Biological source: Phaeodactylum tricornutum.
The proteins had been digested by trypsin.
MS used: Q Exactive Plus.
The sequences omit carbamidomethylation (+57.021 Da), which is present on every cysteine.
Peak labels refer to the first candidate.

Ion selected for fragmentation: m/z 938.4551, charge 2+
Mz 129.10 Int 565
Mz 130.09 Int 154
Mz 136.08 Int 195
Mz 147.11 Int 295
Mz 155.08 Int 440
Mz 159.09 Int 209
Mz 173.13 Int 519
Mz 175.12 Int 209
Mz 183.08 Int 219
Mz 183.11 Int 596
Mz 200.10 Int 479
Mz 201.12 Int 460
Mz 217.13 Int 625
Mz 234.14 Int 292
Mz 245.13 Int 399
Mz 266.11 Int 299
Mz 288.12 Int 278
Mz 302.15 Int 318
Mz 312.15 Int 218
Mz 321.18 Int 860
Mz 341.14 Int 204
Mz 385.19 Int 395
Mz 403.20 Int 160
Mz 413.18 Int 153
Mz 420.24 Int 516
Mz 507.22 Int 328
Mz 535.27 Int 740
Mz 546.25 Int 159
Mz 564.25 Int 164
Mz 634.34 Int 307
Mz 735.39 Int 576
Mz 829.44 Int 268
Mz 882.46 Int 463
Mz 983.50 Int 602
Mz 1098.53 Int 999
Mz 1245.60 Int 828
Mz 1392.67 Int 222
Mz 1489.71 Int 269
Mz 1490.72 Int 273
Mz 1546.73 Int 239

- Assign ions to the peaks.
  129.10	y1-H2O
130.09	y1-NH3
147.11	y1
155.08	int(GP)
173.13	a2
183.11	b2-H2O
201.12	b2
217.13	int(PF-CO)
234.14	y2
245.13	int(PF)
288.12	int(TEG)
302.15	int(GPF)
312.15	b3-H2O
321.18	y3
420.24	y4
507.22	int(PFFD)
535.27	y5
634.34	y6
735.39	y7
882.46	y8
983.50	y9
1098.53	y10
1245.60	y11
1392.67	y12
1489.71	y13
1490.72	y13+i
1546.73	y14

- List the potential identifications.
  VTEGPFFDTFTVDVSSK
Match confidence: 0.99

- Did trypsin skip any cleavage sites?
  Zero missed sites.

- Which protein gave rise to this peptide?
  Glycine cleavage system P protein (GDCP, B7G5Z8), residues 411 to 427.

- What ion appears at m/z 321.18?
  The ion y3 gives the peak at m/z 321.18; it corresponds to the last 3 residues (SSK), charge 1+.